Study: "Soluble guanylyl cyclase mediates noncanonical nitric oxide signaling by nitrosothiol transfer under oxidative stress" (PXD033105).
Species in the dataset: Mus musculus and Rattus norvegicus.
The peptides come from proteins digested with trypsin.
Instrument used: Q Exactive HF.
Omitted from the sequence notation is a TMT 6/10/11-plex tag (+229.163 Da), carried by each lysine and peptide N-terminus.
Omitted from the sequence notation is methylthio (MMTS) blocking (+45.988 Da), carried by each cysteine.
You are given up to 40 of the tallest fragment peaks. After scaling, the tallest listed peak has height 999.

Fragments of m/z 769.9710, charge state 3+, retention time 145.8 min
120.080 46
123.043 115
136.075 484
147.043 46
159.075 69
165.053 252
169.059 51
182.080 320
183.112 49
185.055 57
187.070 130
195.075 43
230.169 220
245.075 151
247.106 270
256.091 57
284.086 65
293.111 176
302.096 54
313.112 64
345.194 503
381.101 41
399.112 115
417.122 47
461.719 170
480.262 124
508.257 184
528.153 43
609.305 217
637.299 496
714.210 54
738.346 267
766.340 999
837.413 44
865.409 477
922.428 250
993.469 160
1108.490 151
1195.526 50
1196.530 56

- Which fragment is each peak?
  - 182.080: y1 +Y
- 345.194: b1 +D
- 508.257: b2 +Y
- 637.299: b3 +E
- 766.340: b4 +E
- 865.409: b5 +V
- 922.428: b6 +G
- 993.469: b7 +A
- 1108.490: b8 +D
- 1195.526: b9 +S
- 293.111: y2-H2O
- 480.262: a2
- 609.305: a3
- 738.346: a4
- 837.413: a5
- 159.075: internal SA
- 187.070: internal AD
- 245.075: internal DE
- 284.086: internal EGD-H2O
- 302.096: internal EGD
- 417.122: internal EGDD
- 136.075: Y immonium
- 230.169: whole tag
- 1196.530: b9 13C

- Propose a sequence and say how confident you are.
  DYEEVGADSAEGDDEGEEY - 99%

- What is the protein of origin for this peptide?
  Tubulin alpha-1C chain (Tuba1c, P68373, Mus musculus), residues 431 to 449; number of other genes with the same peptide: 1.

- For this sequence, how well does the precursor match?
  The m/z should be 769.9748 in theory, so the error is -4.9 ppm.

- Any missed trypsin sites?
  Zero missed sites.

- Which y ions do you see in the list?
  y1.